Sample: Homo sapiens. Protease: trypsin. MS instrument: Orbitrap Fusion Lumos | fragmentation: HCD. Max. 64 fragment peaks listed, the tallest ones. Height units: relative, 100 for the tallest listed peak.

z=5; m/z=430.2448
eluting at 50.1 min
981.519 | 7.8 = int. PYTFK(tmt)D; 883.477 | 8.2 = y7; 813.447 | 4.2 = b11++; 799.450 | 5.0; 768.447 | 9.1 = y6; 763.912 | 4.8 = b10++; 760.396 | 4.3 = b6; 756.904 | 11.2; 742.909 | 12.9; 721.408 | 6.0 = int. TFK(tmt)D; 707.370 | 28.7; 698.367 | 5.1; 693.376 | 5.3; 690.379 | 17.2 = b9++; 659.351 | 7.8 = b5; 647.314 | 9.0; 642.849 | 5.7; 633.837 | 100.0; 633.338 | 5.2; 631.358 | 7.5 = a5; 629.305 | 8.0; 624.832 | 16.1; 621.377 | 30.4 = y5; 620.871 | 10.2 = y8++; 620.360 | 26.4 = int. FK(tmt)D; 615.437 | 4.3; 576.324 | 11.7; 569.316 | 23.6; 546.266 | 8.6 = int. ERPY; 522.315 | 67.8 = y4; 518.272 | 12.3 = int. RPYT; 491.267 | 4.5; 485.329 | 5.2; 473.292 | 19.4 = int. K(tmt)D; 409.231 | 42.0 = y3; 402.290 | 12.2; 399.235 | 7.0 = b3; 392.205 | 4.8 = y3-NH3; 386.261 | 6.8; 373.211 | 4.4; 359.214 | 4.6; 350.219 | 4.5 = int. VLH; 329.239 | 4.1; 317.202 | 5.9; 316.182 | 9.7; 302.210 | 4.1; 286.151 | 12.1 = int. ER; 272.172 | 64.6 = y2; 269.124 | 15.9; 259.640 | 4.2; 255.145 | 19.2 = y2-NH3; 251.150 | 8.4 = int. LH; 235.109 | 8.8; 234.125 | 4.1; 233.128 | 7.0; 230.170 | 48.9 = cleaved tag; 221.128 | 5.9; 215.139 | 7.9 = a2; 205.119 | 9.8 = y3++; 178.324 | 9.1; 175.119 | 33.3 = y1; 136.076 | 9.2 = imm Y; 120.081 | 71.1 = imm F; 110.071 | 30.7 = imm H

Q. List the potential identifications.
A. LERPYTFK(tmt)DFVLHPR 99%

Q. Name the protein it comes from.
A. E3 ubiquitin-protein ligase NEDD4 (NEDD4, P46934), residues 539 to 553.

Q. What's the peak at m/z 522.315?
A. Peak at m/z 522.315, assigned y4: the last 4 residues (LHPR), charge 1+.

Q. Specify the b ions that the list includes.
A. b3, b5, b6, b9, b10 and b11.

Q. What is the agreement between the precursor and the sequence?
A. The computed m/z is 430.2451; the error is therefore -0.7 ppm.